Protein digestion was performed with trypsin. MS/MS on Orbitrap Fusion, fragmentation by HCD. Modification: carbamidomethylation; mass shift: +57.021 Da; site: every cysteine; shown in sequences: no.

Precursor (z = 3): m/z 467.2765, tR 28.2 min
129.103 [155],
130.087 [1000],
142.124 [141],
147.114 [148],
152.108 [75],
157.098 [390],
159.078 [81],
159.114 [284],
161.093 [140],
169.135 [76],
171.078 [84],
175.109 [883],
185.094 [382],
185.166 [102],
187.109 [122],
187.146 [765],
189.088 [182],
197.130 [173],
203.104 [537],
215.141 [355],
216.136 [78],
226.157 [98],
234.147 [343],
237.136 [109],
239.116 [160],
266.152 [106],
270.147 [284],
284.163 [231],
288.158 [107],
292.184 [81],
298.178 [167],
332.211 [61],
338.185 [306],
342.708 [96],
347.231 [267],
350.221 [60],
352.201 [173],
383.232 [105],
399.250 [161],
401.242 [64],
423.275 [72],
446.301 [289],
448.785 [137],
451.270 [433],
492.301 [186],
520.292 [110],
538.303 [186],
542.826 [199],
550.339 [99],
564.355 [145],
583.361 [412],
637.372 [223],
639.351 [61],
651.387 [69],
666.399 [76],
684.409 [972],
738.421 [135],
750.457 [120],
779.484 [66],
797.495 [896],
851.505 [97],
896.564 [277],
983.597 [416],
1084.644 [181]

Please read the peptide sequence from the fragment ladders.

The precursor is at m/z 467.2765, its charge is 3+, and its neutral mass is 1398.808 Da.

With water plus a proton (19.018) as the starting point, the y ladder from the C-terminus reads:
y1 147.114: +128.096 = K
y2 234.147: +87.033 = S
y3 347.231: +113.084 = L/I
y4 446.301: +99.070 = V
y5 583.361: +137.060 = H
y6 684.409: +101.048 = T
y7 797.495: +113.086 = L/I
y8 896.564: +99.069 = V
y9 983.597: +87.033 = S
y10 1084.644: +101.047 = T
Spacing between the final y ion and MH+: 315.17 = an unresolved gap

That gives (315.17 Da)TSVLTHVLSK; these steps do not settle the rest. Mass does not tell L from I, so L stands for either.

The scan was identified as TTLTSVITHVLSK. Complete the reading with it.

TTL weighs 315.179, for the gap of 315.17.
Total: 1398.808 Da calculated, 1398.808 Da from the precursor.

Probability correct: 99%
Fragment assignments:
y1 +K 147.114
y2 +S 234.147
y3 +L 347.231
y4 +V 446.301
y5 +H 583.361
y5^2 292.184
y6 +T 684.409
y6^2 342.708
y7 +I 797.495
y7^2 399.250
y8 +V 896.564
y8^2 448.785
y9 +S 983.597
y9^2 492.301
y10 +T 1084.644
y10^2 542.826
b2 +TT 203.104
y1-H2O 129.103
y1-NH3 130.087
y2-H2O 216.136
y4-NH3^2 215.141
y6-H2O 666.399
y7-H2O 779.484
b2-H2O 185.094
b3-H2O 298.178
a2 175.109
int. SV-CO 159.114
int. TS-CO 161.093
int. TS-H2O 171.078
int. SV 187.109
int. TS 189.088
int. HV 237.136
int. TH 239.116
int. TSV-H2O 270.147
int. TSV 288.158
int. THV 338.185
int. HVL 350.221
int. ITH 352.201
int. LTSV 401.242
int. VITH 451.270